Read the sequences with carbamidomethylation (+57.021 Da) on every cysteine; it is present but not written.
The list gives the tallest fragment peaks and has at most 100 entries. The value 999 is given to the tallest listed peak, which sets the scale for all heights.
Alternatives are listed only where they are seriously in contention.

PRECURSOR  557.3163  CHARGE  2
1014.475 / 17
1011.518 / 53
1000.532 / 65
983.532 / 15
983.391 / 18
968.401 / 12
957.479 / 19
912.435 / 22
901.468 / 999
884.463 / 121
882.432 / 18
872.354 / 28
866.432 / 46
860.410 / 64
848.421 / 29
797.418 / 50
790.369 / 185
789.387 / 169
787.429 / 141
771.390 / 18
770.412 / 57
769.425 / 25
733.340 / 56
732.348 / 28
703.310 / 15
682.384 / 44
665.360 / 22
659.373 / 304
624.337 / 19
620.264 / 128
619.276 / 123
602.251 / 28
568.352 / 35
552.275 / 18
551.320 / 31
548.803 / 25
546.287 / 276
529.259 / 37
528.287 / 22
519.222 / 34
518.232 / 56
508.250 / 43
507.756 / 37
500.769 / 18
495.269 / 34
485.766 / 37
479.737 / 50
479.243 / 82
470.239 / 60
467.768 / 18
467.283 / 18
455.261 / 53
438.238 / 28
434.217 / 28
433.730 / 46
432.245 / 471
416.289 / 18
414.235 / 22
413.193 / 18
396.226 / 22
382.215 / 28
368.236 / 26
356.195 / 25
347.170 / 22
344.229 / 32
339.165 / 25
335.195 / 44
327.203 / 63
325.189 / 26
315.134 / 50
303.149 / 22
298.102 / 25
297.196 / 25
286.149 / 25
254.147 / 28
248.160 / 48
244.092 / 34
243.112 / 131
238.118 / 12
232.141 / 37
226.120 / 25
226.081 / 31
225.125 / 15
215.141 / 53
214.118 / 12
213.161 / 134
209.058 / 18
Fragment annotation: [(248.160, "y2 +TK"), (335.195, "y3 +S"), (432.245, "y4 +P"), (546.287, "y5 +N"), (659.373, "y6 +L"), (787.429, "y7 +Q"), (901.468, "y8 +N"), (1000.532, "y9 +V"), (500.769, "y9(2+)"), (213.161, "b2 +LV"), (327.203, "b3 +N"), (455.261, "b4 +Q"), (568.352, "b5 +L"), (682.384, "b6 +N"), (414.235, "y4-H2O"), (528.287, "y5-H2O"), (529.259, "y5-NH3"), (769.425, "y7-H2O"), (770.412, "y7-NH3"), (884.463, "y8-NH3"), (983.532, "y9-NH3"), (438.238, "b4-NH3"), (551.320, "b5-NH3"), (665.360, "b6-NH3"), (548.803, "parent-NH3(2+)"), (214.118, "internal-VN"), (325.189, "internal-LNP"), (356.195, "internal-NQL"), (470.239, "internal-NQLN")]
Rank 1: LVNQLNPSTK [0.99]
Mods: none
Elemental formula: C48H84N14O16
Monoisotopic mass: 1112.6190 Da
Precursor mass error: -0.8 ppm
Matched intensity: 58%
Cleavages seen: 8 of 9
Neutral mass: 1112.618 Da

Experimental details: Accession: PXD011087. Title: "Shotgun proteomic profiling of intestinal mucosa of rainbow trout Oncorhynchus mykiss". organism=Oncorhynchus mykiss. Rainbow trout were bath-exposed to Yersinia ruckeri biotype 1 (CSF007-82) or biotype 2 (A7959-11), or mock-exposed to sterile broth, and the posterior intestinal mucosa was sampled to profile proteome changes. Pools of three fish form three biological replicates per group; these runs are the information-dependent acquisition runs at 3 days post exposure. Recorded for this sample: material: posterior intestinal mucosa; treatment: mock exposure (sterile tryptic soya broth); time: 3 days post exposure; extract: FASP tryptic digest. The proteins had been digested by trypsin. Acquisition was done on TripleTOF 5600.